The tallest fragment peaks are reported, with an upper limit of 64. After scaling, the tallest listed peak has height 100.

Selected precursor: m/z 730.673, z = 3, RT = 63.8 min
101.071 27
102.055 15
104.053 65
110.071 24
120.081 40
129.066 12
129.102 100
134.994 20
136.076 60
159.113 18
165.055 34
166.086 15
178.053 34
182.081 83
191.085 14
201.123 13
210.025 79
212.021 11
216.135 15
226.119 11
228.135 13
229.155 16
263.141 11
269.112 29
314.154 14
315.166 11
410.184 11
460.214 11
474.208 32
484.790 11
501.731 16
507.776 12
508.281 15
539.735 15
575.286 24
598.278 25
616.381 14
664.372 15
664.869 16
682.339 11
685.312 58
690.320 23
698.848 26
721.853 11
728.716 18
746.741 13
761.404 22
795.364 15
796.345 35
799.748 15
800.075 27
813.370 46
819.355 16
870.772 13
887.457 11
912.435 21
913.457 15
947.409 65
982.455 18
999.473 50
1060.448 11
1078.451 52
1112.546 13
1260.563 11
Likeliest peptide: SMKEVDEQMLSVQSKNSSY - high
Modifications: none
Chemical formula: C90H148N24O35S2
Calculated mass: 2188.9980 Da
Explained intensity: 55%
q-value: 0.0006
Source protein: Tubulin beta-4A chain (TUBB4A, P04350)
Residues: 322-340
Precursor neutral mass: 2188.997 Da
Order not fixed by the main ion series: S1-V5, K15-S17
Assignments: y1 (182.08), y2 (269.11), y5 (598.28), y6 (685.31), y7 (813.37), y8 (912.44), y9 (999.47), y10 (1112.55), b5 (575.29), b6 (690.32), b7 (819.36), b7^2+ (410.18), b8 (947.41), b8^2+ (474.21), b9 (1078.45), b9^2+ (539.74), y7-18 (795.36), y7-17 (796.35), y9-17 (982.46), b9-18 (1060.45), b11-18 (1260.56), a2 (191.09), int(LS) (201.12), int(SK) (216.14), int(VQ) (228.14), int(SVQ) (315.17), Q immonium (101.07), E immonium (102.06), M immonium (104.05), Y immonium (136.08)

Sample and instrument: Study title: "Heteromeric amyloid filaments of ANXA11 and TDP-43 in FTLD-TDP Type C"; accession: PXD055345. The sample is from Homo sapiens. Protease: chymotrypsin. Mass spectrometer: Q Exactive Plus. Fragmentation method: HCD.